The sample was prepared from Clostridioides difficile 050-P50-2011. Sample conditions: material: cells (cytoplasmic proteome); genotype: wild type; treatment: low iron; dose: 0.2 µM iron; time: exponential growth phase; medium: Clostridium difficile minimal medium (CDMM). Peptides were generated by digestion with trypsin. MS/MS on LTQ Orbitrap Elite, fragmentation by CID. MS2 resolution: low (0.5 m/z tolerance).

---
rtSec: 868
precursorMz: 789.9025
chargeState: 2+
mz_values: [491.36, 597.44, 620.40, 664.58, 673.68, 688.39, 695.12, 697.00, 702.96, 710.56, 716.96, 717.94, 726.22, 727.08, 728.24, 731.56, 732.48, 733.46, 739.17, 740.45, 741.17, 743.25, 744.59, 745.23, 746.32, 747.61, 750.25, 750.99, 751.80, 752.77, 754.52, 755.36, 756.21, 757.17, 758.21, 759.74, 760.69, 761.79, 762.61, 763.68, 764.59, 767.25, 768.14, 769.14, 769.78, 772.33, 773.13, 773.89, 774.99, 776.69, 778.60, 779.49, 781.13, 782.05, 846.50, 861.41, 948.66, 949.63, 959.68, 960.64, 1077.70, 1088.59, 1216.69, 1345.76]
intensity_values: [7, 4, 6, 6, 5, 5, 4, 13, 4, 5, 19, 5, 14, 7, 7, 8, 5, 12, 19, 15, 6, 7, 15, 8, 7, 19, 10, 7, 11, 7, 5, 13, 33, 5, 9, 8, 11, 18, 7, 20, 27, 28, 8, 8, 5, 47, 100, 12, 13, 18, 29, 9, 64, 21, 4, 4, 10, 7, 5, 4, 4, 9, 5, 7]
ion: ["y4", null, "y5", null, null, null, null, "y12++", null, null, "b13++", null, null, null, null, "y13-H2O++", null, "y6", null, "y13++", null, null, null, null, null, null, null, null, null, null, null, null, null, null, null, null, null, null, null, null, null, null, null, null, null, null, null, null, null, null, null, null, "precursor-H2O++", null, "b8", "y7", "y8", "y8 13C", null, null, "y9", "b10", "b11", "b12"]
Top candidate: VSSNNESKLEKESK, probability 0.99
Modifications: none; Chemical formula: C64H111N19O27; Precursor error: +0.5 ppm; Intensity explained: 23%; Backbone bonds with an ion: 11 of 13